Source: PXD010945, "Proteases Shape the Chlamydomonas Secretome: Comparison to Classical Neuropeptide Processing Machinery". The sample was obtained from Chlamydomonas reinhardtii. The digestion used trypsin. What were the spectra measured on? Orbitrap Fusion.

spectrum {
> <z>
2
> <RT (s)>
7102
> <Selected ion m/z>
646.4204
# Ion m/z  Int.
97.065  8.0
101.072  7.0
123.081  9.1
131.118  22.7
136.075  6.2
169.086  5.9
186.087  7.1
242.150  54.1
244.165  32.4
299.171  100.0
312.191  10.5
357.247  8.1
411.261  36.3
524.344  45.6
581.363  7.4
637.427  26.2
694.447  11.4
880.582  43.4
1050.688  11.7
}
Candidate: IQGLPTIVIIPK
P(correct): 90%
PTMs: none | Elemental formula: C62H110N14O15 | Precursor mass error: -1.0 ppm | Backbone bonds with an ion: 5 of 11 | From protein: Uncharacterized protein (CHLRE_02g142800v5, A8J0Q8) | Neutral mass: 1290.826 Da
Peak assignments:
* 299.171 = b3
* 242.150 = b2
* 524.344 = internal PTIVI
* 880.582 = y8
* 411.261 = internal PTIV
* 244.165 = y2
* 637.427 = internal PTIVII
* 1050.688 = y10
* 312.191 = internal LPT
* 357.247 = y3
* 581.363 = y11-NH3(2+)
* 186.087 = internal QG
* 101.072 = immonium Q